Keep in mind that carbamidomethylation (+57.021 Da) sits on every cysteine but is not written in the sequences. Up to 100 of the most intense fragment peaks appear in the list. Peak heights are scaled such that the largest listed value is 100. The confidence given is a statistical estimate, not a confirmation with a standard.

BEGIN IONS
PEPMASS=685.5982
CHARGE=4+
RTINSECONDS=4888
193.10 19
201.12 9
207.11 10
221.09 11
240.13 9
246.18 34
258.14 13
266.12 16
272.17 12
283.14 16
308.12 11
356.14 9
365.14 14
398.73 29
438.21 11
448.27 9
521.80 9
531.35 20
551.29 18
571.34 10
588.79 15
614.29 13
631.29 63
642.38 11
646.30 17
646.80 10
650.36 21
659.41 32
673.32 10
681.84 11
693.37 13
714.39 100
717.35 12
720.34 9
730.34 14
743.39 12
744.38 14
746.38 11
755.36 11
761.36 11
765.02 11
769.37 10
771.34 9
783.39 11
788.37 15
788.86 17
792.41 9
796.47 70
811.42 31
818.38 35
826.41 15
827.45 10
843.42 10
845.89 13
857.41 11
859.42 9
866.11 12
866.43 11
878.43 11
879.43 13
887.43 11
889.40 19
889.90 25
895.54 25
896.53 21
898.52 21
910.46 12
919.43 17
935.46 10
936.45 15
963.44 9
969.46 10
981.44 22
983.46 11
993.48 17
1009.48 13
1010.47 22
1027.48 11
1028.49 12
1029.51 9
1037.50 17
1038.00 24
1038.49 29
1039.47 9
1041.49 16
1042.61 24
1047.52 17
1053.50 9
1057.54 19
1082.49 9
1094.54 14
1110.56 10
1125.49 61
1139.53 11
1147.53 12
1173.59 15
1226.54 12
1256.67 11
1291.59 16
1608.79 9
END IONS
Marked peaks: y2 at 246.18, b3 at 308.12, b4 at 365.14, y7(2+) at 398.73, int(HQTA) at 438.21, y8(2+) at 448.27, y9(2+) at 521.80, y5 at 531.35, y10(2+) at 571.34, y6-NH3 at 642.38, y6 at 659.41, y12(2+) at 693.37, y19(3+) at 743.39, y20(3+) at 792.41, y7 at 796.47, y21(3+) at 811.42, y8 at 895.54, b17-H2O(2+) at 963.44, b9 at 1010.47, y9 at 1042.61, b10 at 1125.49, b11 at 1226.54
Peptide: SGYGFINRDDTKEDVFVHQTAIVK 99%
Theoretical neutral mass: 2738.3664 Da | Precursor error: -1.0 ppm | Intensity explained: 28% | Bond coverage: 14 of 23 | Measured neutral mass: 2738.364 Da | Residues whose order the peaks leave open: S1-Y3, I6-D9, E13-D14, T20-I22, V23-K24

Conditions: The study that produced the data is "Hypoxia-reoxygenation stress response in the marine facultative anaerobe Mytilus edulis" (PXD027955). Sample origin: Mytilus edulis. Recorded for this sample: material: digestive gland mitochondria; extract: phosphoprotein enrichment; treatment: hypoxia-reoxygenation (10 min anoxia, 15 min reoxygenation). Protein digestion was performed with trypsin. The data come from Q Exactive.